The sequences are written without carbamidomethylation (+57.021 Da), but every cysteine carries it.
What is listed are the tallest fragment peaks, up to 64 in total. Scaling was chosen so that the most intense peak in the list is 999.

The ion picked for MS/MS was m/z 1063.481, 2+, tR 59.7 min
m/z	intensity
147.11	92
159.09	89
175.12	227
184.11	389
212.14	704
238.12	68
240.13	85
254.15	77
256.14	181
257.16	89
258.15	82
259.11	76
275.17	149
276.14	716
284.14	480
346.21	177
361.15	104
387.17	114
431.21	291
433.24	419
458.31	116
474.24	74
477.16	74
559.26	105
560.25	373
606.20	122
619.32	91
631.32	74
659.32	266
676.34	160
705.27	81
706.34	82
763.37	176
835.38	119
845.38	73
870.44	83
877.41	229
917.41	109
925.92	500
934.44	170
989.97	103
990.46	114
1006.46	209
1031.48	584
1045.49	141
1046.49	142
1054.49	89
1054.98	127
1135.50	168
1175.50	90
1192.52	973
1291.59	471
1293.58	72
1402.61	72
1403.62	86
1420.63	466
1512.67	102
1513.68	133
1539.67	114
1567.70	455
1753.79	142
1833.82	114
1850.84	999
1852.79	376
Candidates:
#1 M[Oxidation]KPWFEVGEENSGWSAQK, 99%
Mods: oxidation on M1; Molecular formula: C95H136N24O30S; Cleavages seen: 17 of 17; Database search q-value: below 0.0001; Protein: General vesicular transport factor p115 (Uso1, Q9Z1Z0); Residues: 259-276; Residues the ladder does not order: none
Ions assigned:
147.11	y1+
275.17	y2+
346.21	y3+
433.24	y4+
619.32	y5+
676.34	y6+
763.37	y7+
877.41	y8+
1006.46	y9+
1135.50	y10+
1192.52	y11+
1291.59	y12+
1420.63	y13+
1567.70	y14+
1753.79	y15+
1850.84	y16+
925.92	y16++
989.97	y17++
276.14	b2+
559.26	b4+
706.34	b5+
835.38	b6+
934.44	b7+
257.16	y2-H2O+
258.15	y2-NH3+
659.32	y6-NH3+
1175.50	y11-NH3+
1402.61	y13-H2O+
1403.62	y13-NH3+
212.14	b2-CH4SO+
259.11	b2-NH3+
1031.48	precursor-CH4SO++
1054.49	precursor-H2O++
1054.98	precursor-NH3++
256.14	PW-CO internal
284.14	PW internal
431.21	PWF internal
560.25	PWFE internal
159.09	Imm-W

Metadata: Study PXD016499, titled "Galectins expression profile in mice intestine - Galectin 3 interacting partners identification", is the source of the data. This one is from Mus musculus. The sample: strain: C57BL/6; material: jejunum enterocytes. Peptides were generated by digestion with trypsin. Fragmentation used: HCD.